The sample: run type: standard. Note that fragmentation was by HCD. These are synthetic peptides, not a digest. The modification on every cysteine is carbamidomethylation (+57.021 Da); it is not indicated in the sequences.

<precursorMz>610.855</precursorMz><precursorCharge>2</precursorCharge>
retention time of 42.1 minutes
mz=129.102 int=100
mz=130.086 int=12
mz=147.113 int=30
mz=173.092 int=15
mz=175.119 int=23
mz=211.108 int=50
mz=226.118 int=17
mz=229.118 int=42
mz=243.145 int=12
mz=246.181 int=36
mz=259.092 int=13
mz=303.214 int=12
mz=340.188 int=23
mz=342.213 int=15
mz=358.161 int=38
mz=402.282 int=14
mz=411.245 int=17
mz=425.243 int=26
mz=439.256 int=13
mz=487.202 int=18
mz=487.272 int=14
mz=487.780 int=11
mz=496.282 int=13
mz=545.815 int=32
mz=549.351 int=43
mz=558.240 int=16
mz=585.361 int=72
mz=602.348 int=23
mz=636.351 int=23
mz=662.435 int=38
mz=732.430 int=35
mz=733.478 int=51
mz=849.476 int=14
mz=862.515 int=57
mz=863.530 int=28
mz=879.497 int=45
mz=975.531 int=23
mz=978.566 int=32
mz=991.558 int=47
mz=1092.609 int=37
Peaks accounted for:
| m/z | ion |
|---|---|
| 147.113 | y(1) +K |
| 246.181 | y(2) +V |
| 585.361 | y(5) +PLE |
| 732.430 | y(6) +F |
| 879.497 | y(7) +F |
| 978.566 | y(8) +V |
| 1092.609 | y(9) +N |
| 243.145 | b(2) +KN |
| 342.213 | b(3) +V |
| 636.351 | b(5) +FF |
| 975.531 | b(8) +PLE |
| 129.102 | y(1)-18 |
| 130.086 | y(1)-17 |
| 226.118 | b(2)-17 |
| 602.348 | precursor-17^2 |
| 340.188 | int. PLE |
| 439.256 | int. PLEV |
Candidate: KNVFFPLEVK (0.99)
Theoretical neutral mass: 1219.6965 Da
Share of listed intensity explained: 46%
Residues whose order the peaks leave open: P6-E8